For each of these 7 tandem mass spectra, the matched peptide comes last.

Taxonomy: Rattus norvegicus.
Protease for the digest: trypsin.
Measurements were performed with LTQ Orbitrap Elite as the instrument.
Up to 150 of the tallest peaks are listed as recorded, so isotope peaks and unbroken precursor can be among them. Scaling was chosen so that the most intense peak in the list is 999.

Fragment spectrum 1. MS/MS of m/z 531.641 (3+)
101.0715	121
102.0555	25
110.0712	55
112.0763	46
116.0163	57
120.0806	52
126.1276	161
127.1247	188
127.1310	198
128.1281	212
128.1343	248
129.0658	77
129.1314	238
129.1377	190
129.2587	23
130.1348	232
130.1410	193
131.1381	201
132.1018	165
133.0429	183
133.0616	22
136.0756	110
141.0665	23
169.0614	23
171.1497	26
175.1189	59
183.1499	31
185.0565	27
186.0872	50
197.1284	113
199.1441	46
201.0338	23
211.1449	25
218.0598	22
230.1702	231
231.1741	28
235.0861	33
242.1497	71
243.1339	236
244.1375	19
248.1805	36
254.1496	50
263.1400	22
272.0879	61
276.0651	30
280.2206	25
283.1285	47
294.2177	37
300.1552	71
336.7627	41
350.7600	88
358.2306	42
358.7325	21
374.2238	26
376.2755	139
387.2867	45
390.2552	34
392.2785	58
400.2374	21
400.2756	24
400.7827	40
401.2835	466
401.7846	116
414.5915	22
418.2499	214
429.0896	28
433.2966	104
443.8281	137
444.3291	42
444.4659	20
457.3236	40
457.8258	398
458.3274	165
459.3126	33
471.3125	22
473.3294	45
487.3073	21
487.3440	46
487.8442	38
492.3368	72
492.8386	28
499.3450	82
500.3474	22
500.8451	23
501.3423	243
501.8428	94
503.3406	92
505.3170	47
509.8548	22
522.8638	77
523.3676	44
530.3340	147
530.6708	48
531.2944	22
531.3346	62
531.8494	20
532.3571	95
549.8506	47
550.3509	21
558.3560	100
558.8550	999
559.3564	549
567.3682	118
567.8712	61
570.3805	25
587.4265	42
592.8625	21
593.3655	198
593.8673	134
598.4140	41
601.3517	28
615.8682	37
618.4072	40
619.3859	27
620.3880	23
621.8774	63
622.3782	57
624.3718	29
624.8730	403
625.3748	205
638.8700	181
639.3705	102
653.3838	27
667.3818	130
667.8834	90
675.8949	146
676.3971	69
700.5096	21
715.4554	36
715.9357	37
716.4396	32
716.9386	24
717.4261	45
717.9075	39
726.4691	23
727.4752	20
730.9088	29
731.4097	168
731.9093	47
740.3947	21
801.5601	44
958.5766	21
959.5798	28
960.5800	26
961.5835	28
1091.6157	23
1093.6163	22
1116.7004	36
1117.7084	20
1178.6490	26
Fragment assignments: 132.1018 [y1], 587.4265 [b1], 294.2177 [b1(2+)], 700.5096 [b2], 350.7600 [b2(2+)], 801.5601 [b3], 401.2835 [b3(2+)], 457.8258 [b4(2+)], 501.3423 [b5(2+)], 1116.7004 [b6], 558.8550 [b6(2+)], 638.8700 [b7(2+)], 667.3818 [b8(2+)], 731.4097 [b9(2+)], 242.1497 [y2-H2O], 243.1339 [y2-NH3], 300.1552 [y3-NH3], 392.2785 [b3-H2O(2+)], 492.3368 [b5-H2O(2+)], 549.8506 [b6-H2O(2+)], 186.0872 [int GQ], 218.0598 [int C[Carbamidomethyl]G], 276.0651 [int DC[Carbamidomethyl]], 101.0715 [imm(Q)], 133.0429 [imm(C(cam))], 230.1702 [intact tag], 126.1276 [reporter ion], 127.1247 [reporter ion], 127.1310 [reporter ion], 128.1281 [reporter ion], 128.1343 [reporter ion], 129.1314 [reporter ion], 129.1377 [reporter ion], 130.1348 [reporter ion], 130.1410 [reporter ion], 131.1381 [reporter ion], 231.1741 [intact tag+i], 244.1375 [y2-NH3+i], 401.7846 [b3(2+)+i], 458.3274 [b4(2+)+i], 492.8386 [b5-H2O(2+)+i], 501.8428 [b5(2+)+i], 550.3509 [b6-H2O(2+)+i], 559.3564 [b6(2+)+i], 639.3705 [b7(2+)+i], 667.8834 [b8(2+)+i], 731.9093 [b9(2+)+i], 1117.7084 [b6+i]
Proposed peptides:
  [TMT6plex]-K[TMT6plex]ITISDC[Carbamidomethyl]GQL - 99%

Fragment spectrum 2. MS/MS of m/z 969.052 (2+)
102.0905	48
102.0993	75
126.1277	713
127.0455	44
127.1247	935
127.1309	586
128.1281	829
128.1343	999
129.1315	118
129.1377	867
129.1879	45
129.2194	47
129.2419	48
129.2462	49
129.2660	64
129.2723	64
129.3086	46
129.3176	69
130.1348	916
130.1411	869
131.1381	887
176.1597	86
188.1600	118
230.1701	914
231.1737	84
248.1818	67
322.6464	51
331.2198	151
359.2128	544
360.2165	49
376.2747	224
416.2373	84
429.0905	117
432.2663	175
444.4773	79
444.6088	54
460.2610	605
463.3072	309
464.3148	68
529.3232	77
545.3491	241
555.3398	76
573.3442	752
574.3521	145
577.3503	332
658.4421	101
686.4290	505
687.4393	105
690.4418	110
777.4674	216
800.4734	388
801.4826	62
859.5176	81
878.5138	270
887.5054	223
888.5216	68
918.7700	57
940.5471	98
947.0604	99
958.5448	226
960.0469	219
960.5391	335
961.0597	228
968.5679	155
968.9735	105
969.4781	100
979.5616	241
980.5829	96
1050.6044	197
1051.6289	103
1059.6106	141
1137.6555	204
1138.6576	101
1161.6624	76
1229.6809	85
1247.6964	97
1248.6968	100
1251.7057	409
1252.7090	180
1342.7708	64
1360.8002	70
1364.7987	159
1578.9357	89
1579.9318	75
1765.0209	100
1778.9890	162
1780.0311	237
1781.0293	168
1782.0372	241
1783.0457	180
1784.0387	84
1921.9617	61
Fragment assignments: 376.2747 [y1], 463.3072 [y2], 577.3503 [y3], 690.4418 [y4], 777.4674 [y5], 878.5138 [y6], 979.5616 [y7], 1050.6044 [y8], 359.2128 [b1], 460.2610 [b2], 573.3442 [b3], 686.4290 [b4], 800.4734 [b5], 887.5054 [b6], 958.5448 [b7], 555.3398 [b3-H2O], 331.2198 [a1], 432.2663 [a2], 545.3491 [a3], 960.0469 [precursor-H2O(2+)], 960.5391 [precursor-NH3(2+)], 230.1701 [intact tag], 126.1277 [reporter ion], 127.1247 [reporter ion], 127.1309 [reporter ion], 128.1281 [reporter ion], 128.1343 [reporter ion], 129.1315 [reporter ion], 129.1377 [reporter ion], 130.1348 [reporter ion], 130.1411 [reporter ion], 131.1381 [reporter ion], 231.1737 [intact tag+i], 360.2165 [b1+i], 464.3148 [y2+i], 574.3521 [b3+i], 801.4826 [b5+i]
Proposed peptides:
  [TMT6plex]-ETLLNSATTSLNSK[TMT6plex] - 99%

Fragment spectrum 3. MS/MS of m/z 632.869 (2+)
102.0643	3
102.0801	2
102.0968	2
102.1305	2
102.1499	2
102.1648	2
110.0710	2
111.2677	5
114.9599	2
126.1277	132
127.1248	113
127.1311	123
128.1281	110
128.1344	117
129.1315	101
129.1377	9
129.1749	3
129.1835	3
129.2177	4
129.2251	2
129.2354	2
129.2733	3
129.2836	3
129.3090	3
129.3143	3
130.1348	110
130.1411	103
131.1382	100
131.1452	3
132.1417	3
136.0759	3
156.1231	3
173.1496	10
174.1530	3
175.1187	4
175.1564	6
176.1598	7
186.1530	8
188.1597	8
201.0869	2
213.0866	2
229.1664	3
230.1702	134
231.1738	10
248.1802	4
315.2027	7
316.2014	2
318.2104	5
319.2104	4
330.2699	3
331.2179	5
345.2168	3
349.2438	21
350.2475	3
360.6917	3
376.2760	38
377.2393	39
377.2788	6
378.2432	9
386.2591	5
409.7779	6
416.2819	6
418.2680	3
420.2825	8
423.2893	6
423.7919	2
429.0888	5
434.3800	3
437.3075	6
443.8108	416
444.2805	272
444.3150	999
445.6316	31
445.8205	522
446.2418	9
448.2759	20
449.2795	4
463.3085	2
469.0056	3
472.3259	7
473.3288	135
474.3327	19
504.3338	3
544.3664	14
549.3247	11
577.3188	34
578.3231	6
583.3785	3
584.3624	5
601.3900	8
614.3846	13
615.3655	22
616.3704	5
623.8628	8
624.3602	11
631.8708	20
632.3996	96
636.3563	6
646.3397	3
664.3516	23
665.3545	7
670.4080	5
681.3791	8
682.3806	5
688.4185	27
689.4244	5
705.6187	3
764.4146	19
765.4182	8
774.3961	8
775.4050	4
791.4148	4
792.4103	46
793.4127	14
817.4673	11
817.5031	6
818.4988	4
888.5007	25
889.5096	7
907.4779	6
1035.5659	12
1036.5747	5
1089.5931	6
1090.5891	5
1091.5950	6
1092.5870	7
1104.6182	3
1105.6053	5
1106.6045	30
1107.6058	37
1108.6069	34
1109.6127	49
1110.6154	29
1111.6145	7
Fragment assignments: 376.2760 [y1], 473.3288 [y2], 601.3900 [y3], 688.4185 [y4], 817.4673 [y5], 888.5007 [y6], 377.2393 [b1], 448.2759 [b2], 577.3188 [b3], 664.3516 [b4], 792.4103 [b5], 583.3785 [y3-H2O], 584.3624 [y3-NH3], 670.4080 [y4-H2O], 646.3397 [b4-H2O], 774.3961 [b5-H2O], 349.2438 [a1], 420.2825 [a2], 549.3247 [a3], 636.3563 [a4], 764.4146 [a5], 623.8628 [precursor-H2O(2+)], 624.3602 [precursor-NH3(2+)], 230.1702 [intact tag], 126.1277 [reporter ion], 127.1248 [reporter ion], 127.1311 [reporter ion], 128.1281 [reporter ion], 128.1344 [reporter ion], 129.1315 [reporter ion], 129.1377 [reporter ion], 130.1348 [reporter ion], 130.1411 [reporter ion], 131.1382 [reporter ion], 131.1452 [reporter ion], 132.1417 [reporter ion+i], 231.1738 [intact tag+i], 350.2475 [a1+i], 377.2788 [y1+i], 378.2432 [b1+i], 449.2795 [b2+i], 474.3327 [y2+i], 578.3231 [b3+i], 665.3545 [b4+i], 689.4244 [y4+i], 765.4182 [a5+i], 775.4050 [b5-H2O+i], 793.4127 [b5+i], 889.5096 [y6+i]
Proposed peptides:
  [TMT6plex]-FAESQPK[TMT6plex] - 90%

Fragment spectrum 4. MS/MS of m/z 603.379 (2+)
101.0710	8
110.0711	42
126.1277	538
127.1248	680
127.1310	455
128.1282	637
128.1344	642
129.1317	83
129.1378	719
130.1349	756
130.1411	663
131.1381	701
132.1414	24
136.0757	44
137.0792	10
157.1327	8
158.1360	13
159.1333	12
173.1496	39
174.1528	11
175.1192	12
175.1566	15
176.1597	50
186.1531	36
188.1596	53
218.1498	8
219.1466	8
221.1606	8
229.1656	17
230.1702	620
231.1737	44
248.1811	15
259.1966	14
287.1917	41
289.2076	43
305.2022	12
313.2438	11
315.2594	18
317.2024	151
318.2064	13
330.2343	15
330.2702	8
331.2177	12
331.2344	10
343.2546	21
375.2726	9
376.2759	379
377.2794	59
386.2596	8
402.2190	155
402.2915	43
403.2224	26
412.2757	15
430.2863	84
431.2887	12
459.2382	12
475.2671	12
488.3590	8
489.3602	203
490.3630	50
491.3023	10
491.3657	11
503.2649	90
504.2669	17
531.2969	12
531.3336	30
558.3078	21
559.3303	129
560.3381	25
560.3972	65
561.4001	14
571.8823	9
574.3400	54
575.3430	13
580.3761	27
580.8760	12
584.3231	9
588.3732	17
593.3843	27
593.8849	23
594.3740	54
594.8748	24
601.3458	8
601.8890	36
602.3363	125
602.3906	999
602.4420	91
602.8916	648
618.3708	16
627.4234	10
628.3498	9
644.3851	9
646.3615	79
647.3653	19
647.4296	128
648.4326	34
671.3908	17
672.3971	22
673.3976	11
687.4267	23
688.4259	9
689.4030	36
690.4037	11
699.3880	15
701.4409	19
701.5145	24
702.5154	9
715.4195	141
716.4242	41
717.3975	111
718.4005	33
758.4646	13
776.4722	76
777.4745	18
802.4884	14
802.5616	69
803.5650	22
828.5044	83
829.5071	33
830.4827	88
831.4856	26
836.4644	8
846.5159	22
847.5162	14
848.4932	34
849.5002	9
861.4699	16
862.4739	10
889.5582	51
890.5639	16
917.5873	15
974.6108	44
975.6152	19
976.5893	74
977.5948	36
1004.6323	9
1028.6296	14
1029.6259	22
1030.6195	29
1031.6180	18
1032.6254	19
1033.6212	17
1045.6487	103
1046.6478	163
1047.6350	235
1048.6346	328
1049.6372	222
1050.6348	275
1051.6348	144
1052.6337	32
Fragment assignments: 376.2759 [y1], 489.3602 [y2], 560.3972 [y3], 647.4296 [y4], 776.4722 [y5], 889.5582 [y6], 317.2024 [b1], 430.2863 [b2], 559.3303 [b3], 646.3615 [b4], 717.3975 [b5], 830.4827 [b6], 758.4646 [y5-H2O], 412.2757 [b2-H2O], 628.3498 [b4-H2O], 699.3880 [b5-H2O], 289.2076 [a1], 402.2915 [a2], 531.3336 [a3], 618.3708 [a4], 689.4030 [a5], 802.4884 [a6], 594.3740 [precursor-H2O(2+)], 230.1702 [intact tag], 126.1277 [reporter ion], 127.1248 [reporter ion], 127.1310 [reporter ion], 128.1282 [reporter ion], 128.1344 [reporter ion], 129.1317 [reporter ion], 129.1378 [reporter ion], 130.1349 [reporter ion], 130.1411 [reporter ion], 131.1381 [reporter ion], 132.1414 [reporter ion+i], 231.1737 [intact tag+i], 318.2064 [b1+i], 377.2794 [y1+i], 431.2887 [b2+i], 490.3630 [y2+i], 491.3657 [y2+2i], 560.3381 [b3+i], 561.4001 [y3+i], 594.8748 [precursor-H2O(2+)+i], 647.3653 [b4+i], 648.4326 [y4+i], 690.4037 [a5+i], 718.4005 [b5+i], 777.4745 [y5+i], 831.4856 [b6+i], 890.5639 [y6+i]
Proposed peptides:
  [TMT6plex]-SLESALK[TMT6plex] - 99%

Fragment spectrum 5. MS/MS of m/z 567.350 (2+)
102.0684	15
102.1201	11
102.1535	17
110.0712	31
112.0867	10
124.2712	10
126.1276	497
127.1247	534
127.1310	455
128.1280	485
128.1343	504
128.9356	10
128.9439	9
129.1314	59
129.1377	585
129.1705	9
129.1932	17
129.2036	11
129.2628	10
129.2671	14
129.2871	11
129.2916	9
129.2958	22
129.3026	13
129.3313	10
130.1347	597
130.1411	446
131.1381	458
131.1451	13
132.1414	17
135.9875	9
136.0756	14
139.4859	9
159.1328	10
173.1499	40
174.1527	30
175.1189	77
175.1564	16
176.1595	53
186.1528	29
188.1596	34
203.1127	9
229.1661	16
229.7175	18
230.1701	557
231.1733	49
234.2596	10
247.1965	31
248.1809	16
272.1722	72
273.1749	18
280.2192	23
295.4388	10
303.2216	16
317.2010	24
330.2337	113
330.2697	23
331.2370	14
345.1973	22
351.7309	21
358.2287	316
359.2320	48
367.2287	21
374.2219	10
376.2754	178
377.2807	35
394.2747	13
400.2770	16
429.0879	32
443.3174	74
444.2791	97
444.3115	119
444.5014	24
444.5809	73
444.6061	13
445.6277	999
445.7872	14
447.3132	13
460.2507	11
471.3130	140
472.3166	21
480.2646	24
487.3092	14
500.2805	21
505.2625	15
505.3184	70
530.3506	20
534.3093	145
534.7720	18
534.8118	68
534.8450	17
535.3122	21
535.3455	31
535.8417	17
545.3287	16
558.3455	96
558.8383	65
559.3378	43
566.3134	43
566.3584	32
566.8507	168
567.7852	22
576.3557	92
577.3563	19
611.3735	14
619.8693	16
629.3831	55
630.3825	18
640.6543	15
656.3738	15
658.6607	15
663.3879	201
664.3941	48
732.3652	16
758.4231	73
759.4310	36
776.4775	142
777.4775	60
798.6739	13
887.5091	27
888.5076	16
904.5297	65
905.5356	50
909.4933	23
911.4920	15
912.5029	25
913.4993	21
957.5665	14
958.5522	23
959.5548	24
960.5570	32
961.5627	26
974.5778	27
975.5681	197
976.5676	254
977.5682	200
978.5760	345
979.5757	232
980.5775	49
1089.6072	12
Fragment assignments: 376.2754 [y1], 505.3184 [y2], 576.3557 [y3], 317.2010 [b1], 374.2219 [b2], 487.3092 [b3], 558.3455 [b4], 629.3831 [b5], 758.4231 [b6], 611.3735 [b5-H2O], 530.3506 [a4], 558.8383 [precursor-NH3(2+)], 230.1701 [intact tag], 126.1276 [reporter ion], 127.1247 [reporter ion], 127.1310 [reporter ion], 128.1280 [reporter ion], 128.1343 [reporter ion], 129.1314 [reporter ion], 129.1377 [reporter ion], 130.1347 [reporter ion], 130.1411 [reporter ion], 131.1381 [reporter ion], 131.1451 [reporter ion], 132.1414 [reporter ion+i], 231.1733 [intact tag+i], 377.2807 [y1+i], 559.3378 [precursor-NH3(2+)+i], 577.3563 [y3+i], 630.3825 [b5+i], 759.4310 [b6+i]
Proposed peptides:
  [TMT6plex]-SGLAAEK[TMT6plex] - 90%

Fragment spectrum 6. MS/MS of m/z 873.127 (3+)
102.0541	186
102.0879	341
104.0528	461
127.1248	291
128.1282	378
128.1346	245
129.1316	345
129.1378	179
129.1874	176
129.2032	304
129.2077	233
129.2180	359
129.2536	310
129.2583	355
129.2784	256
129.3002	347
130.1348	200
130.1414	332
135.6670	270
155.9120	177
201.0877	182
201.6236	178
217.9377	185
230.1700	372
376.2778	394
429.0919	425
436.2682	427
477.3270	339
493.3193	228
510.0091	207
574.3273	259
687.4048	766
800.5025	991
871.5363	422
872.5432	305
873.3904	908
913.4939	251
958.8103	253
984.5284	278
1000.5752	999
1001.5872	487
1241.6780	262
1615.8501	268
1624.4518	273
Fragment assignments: 376.2778 [y1], 477.3270 [y2], 913.4939 [y6], 984.5284 [y7], 1241.6780 [y10], 574.3273 [b3], 687.4048 [b4], 800.5025 [b5], 1000.5752 [b7], 1615.8501 [b14-H2O], 201.0877 [int AE], 104.0528 [imm(M)], 230.1700 [intact tag], 127.1248 [reporter ion], 128.1282 [reporter ion], 128.1346 [reporter ion], 129.1316 [reporter ion], 129.1378 [reporter ion], 130.1348 [reporter ion], 130.1414 [reporter ion], 1001.5872 [b7+i]
Proposed peptides:
  [TMT6plex]-AC[Carbamidomethyl]LLIAEMSSAGSLATGDYTK[TMT6plex] - 90%

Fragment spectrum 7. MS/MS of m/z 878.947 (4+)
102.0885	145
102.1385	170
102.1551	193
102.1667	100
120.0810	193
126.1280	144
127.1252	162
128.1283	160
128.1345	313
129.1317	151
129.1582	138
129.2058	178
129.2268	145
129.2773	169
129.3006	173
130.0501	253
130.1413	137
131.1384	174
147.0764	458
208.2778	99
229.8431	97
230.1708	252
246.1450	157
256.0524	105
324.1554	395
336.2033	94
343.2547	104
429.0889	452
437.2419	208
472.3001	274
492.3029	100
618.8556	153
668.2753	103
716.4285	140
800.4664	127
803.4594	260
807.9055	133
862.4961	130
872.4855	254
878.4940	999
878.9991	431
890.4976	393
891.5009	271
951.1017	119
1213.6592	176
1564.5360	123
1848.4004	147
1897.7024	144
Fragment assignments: 147.0764 [y1], 246.1450 [y2], 343.2547 [b1], 472.3001 [b2], 716.4285 [b4], 803.4594 [b5], 890.4976 [b6], 1213.6592 [b9], 872.4855 [b6-H2O], 862.4961 [a6], 324.1554 [int PPE], 437.2419 [int PPEL], 120.0810 [imm(F)], 230.1708 [intact tag], 126.1280 [reporter ion], 127.1252 [reporter ion], 128.1283 [reporter ion], 128.1345 [reporter ion], 129.1317 [reporter ion], 130.1413 [reporter ion], 131.1384 [reporter ion], 891.5009 [b6+i]
Proposed peptides:
  [TMT6plex]-IEPFSSPPELPDVMK[TMT6plex]PQDSGGSANEQAVQ - 90%